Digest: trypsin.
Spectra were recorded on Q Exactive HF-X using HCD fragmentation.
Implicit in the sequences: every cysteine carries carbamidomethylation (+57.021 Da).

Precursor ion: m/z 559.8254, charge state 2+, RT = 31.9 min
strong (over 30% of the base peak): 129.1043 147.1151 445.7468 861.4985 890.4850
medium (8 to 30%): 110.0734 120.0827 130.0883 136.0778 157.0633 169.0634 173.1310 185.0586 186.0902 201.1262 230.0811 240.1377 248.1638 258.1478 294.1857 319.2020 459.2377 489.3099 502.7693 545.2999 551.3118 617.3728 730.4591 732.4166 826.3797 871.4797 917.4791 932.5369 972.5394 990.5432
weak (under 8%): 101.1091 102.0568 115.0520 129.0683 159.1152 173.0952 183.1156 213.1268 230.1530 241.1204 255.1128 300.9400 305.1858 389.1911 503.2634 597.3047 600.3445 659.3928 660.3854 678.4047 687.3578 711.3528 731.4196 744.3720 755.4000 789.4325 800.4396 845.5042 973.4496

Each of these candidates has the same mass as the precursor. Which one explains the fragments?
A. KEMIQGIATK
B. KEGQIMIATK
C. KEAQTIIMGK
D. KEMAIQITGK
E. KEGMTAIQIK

KEMIQGIATK, candidate A. b and y ions matched in the spectrum: 13 for A, 9 for B, 4 for C, 7 for D and 4 for E.

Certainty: almost certain, 99%
Interpreted peaks:
101.1091	a1
102.0568	Imm-E
129.1043	y1-H2O
130.0883	y1-NH3
147.1151	y1
230.1530	a2
240.1377	b2-H2O
241.1204	b2-NH3
248.1638	y2
258.1478	b2
319.2020	y3
389.1911	b3
489.3099	y5
551.3118	parent-NH3^2+
600.3445	y6-NH3
617.3728	y6
687.3578	b6
730.4591	y7
800.4396	b7
861.4985	y8
871.4797	b8
972.5394	b9
990.5432	y9